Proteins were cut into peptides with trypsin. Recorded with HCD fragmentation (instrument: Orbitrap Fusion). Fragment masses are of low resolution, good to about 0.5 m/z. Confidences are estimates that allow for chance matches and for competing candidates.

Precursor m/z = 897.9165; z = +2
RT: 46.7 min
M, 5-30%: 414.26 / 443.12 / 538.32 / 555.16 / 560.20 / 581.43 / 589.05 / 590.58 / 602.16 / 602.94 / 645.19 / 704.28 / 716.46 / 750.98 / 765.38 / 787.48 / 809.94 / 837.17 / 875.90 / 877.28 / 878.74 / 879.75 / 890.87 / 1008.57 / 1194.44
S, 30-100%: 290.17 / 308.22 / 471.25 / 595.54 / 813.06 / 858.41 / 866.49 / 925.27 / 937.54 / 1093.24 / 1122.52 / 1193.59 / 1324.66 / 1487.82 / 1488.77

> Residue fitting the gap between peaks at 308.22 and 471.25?
gap=163.03; residue=tyrosine (Y); residue mass=163.06

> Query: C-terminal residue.
Arginine, R.

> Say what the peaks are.
b3 = 308.22, y12 = 1193.59, y13 = 1324.66, b4 = 471.25, y11 = 1122.52, y9 = 937.54, b3-H2O = 290.17, y14 = 1487.82, y15++ = 813.06, b8 = 858.41, y14 isotope = 1488.77, y8 = 866.49, y4-H2O = 414.26, y12 isotope = 1194.44, y7 = 765.38, b7 = 787.48, y10 = 1008.57

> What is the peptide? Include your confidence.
{"GLHYMANAATEGFEGAR": "confident, 99%"}

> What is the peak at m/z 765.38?
m/z: 765.38 | Ion: y7 | Description: the last 7 residues (EGFEGAR), charge 1+

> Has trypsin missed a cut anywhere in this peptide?
No missed cleavages.